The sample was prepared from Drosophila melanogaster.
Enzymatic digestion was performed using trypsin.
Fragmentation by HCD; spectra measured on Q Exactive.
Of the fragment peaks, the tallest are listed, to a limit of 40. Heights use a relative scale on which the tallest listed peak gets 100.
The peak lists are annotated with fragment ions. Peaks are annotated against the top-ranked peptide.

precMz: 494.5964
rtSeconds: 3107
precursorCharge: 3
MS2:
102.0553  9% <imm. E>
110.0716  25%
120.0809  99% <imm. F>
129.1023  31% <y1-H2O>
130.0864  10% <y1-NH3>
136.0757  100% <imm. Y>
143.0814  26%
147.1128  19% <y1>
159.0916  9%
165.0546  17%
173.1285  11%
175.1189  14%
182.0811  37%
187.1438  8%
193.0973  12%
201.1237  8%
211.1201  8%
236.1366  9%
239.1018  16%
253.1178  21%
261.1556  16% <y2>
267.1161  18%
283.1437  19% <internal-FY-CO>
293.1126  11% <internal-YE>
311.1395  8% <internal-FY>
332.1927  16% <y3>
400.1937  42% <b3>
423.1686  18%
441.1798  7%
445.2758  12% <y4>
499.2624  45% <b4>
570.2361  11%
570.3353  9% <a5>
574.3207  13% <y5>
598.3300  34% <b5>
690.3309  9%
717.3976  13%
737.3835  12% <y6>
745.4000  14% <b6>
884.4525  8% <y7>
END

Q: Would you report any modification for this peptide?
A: No, none.

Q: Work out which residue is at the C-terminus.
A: K (lysine).

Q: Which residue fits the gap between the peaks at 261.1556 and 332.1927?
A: Difference 71.0371, in line with alanine (A) (residue mass 71.0371).

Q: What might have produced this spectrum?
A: RQDVVFYEIANK
How sure: 0.99

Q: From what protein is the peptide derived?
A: CWF19-like protein 2 homolog (CG9213, Q9VXT5), residues 546 to 557.

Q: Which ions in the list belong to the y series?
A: y1, y2, y3, y4, y5, y6 and y7.

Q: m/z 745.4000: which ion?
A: m/z 745.4000 corresponds to b6, i.e. the first 6 residues (RQDVVF), charge 1+.

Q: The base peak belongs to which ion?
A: m/z 136.0757 is due to imm. Y, that is, the immonium ion of tyrosine.